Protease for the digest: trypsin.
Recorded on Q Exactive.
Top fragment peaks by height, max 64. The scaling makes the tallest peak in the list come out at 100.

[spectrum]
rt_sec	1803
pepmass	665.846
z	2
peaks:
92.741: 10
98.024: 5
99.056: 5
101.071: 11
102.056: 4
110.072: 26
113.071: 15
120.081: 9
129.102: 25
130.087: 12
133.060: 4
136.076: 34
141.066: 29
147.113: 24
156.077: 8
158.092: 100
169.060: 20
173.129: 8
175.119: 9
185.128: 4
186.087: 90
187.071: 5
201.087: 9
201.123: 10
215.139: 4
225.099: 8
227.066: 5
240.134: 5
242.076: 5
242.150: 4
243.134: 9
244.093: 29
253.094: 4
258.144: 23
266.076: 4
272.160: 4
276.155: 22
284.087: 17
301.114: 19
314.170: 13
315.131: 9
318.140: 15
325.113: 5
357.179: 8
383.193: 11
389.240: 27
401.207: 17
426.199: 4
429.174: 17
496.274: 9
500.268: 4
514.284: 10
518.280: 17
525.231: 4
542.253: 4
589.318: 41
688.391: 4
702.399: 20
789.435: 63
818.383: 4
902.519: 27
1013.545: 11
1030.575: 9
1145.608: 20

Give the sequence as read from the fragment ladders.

Precursor record: m/z 665.846 | charge 2+ | neutral mass 1329.677 Da.

y series, read from the C-terminus, starting from water plus a proton (19.018):
y1 147.113: +128.095 = K
y2 276.155: +129.042 = E
y3 389.240: +113.085 = L/I
y4 518.280: +129.040 = E
y5 589.318: +71.038 = A
y6 702.399: +113.081 = L/I
y7 789.435: +87.036 = S
y8 902.519: +113.084 = L/I
y9 1030.575: +128.056 = Q
y10 1145.608: +115.033 = D
Interval from the last y ion to the full peptide (MH+): 185.08 = maybe A + N, or G + Q; order not shown

From a start of one proton (1.007), the b ions read from the N-terminal end:
b2 186.087: +185.080 = maybe A + N, or G + Q; order not shown
b3 301.114: +115.027 = D
b4 429.174: +128.060 = Q
b5 542.253: +113.079 = L/I

What the steps support is (185.080 Da)DQLSLAELEK; they leave the rest open. I and L are not distinguished.

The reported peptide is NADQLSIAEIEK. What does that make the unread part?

- NA: calculated 185.080, observed 185.080
The whole peptide comes to 1329.678 Da, against 1329.677 measured.

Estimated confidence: confident, 99%
Peaks accounted for:
m/z 101.071: immonium Q
m/z 102.056: immonium E
m/z 129.102: y1-H2O
m/z 130.087: y1-NH3
m/z 147.113: y1
m/z 158.092: a2
m/z 169.060: b2-NH3
m/z 173.129: int. LS-CO
m/z 185.128: int. IA
m/z 186.087: b2
m/z 187.071: int. AD
m/z 201.087: int. AE
m/z 201.123: int. LS
m/z 215.139: int. EI-CO
m/z 242.150: int. QL
m/z 243.134: int. EI
m/z 244.093: int. DQ
m/z 258.144: y2-H2O
m/z 272.160: int. SIA
m/z 276.155: y2
m/z 284.087: b3-NH3
m/z 301.114: b3
m/z 314.170: int. IAE
m/z 315.131: int. ADQ
m/z 357.179: int. DQL
m/z 389.240: y3
m/z 429.174: b4
m/z 500.268: y4-H2O
m/z 518.280: y4
m/z 525.231: b5-NH3
m/z 542.253: b5
m/z 589.318: y5
m/z 702.399: y6
m/z 789.435: y7
m/z 902.519: y8
m/z 1013.545: y9-NH3
m/z 1030.575: y9
m/z 1145.608: y10